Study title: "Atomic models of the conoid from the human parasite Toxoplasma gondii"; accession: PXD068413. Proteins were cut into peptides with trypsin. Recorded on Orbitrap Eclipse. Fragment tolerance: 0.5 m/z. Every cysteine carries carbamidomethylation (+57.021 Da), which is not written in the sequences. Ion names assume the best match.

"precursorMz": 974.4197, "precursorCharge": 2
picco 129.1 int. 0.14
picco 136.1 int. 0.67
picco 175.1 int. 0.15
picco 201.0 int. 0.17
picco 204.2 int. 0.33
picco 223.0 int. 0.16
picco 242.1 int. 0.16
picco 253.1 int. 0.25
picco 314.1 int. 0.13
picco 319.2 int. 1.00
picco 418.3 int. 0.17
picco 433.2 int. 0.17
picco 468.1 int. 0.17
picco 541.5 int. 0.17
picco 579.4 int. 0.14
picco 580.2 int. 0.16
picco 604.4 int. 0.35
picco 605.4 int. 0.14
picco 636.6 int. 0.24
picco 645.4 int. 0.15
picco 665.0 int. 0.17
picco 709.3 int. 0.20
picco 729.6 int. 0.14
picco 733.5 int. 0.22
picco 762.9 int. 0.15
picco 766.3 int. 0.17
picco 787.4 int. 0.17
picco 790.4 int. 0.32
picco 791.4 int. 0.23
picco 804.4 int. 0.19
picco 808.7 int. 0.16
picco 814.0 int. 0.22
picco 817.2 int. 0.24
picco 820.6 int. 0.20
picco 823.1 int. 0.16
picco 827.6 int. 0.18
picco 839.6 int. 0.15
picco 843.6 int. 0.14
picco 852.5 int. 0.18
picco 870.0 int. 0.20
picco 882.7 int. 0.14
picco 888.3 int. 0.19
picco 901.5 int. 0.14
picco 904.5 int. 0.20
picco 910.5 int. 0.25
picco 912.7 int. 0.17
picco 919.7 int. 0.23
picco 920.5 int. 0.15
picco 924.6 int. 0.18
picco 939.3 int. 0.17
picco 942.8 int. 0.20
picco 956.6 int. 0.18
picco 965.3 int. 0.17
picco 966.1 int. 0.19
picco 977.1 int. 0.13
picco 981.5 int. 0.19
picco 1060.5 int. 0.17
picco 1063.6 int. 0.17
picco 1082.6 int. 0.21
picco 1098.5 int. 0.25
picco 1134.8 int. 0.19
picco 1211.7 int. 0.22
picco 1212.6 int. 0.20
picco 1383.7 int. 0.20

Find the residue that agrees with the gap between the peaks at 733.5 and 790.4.
A difference of 56.9 is observed; it matches glycine (G), residue mass 57.0.

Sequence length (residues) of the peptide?
The peptide is 17 residues long.

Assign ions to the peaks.
129.1: y1-H2O, 136.1: Imm-Y, 204.2: y2, 319.2: y3, 418.3: y4, 604.4: y5, 733.5: y6, 790.4: y7, 901.5: y8-H2O, 1082.6: y9, 1211.7: y10, 1212.6: y10 13C, 1383.7: y12

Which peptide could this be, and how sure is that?
- LSYSNGDEYEGEWVDGK [high]

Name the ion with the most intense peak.
The signal at m/z 319.2 is annotated y3: the last 3 residues (DGK), charge 1+.

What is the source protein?
Membrane occupation and recognition nexus protein MORN1 (MORN1, A0A125YJY8), residues 91 to 107.

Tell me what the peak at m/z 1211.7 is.
The identity of the m/z 1211.7 peak is y10: the last 10 residues (EYEGEWVDGK), charge 1+.

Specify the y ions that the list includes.
y2, y3, y4, y5, y6, y7, y9, y10 and y12.